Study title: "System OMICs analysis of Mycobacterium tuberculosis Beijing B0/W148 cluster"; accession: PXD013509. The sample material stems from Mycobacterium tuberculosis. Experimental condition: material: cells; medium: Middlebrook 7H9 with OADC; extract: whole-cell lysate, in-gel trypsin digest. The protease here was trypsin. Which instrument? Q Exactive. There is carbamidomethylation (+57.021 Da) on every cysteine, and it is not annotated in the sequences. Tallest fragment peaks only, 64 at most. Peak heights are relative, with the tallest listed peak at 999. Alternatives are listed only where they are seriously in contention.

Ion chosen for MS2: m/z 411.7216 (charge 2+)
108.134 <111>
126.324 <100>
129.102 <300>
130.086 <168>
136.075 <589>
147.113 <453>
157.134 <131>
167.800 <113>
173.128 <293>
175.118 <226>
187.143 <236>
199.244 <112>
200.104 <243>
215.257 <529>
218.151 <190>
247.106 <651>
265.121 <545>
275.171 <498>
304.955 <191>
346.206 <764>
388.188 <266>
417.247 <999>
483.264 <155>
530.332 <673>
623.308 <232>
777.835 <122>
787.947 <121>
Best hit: EYLAAGAK (secure, 99%)
Formula: C37H59N9O12
Precursor error: +0.4 ppm
Bonds covered: 6 of 7
Protein: ESX-1 secretion-associated protein EspB (espB, P9WJD9)
Protein positions: 58-65
Species: Mycobacterium tuberculosis
Measured neutral mass: 821.429 Da
Ion assignments: y1-18 129.102, y1-17 130.086, imm Y 136.075, y1 147.113, internal AAG 200.104, y2 218.151, a2 265.121, y3 275.171, y4 346.206, b3-18 388.188, y5 417.247, y6 530.332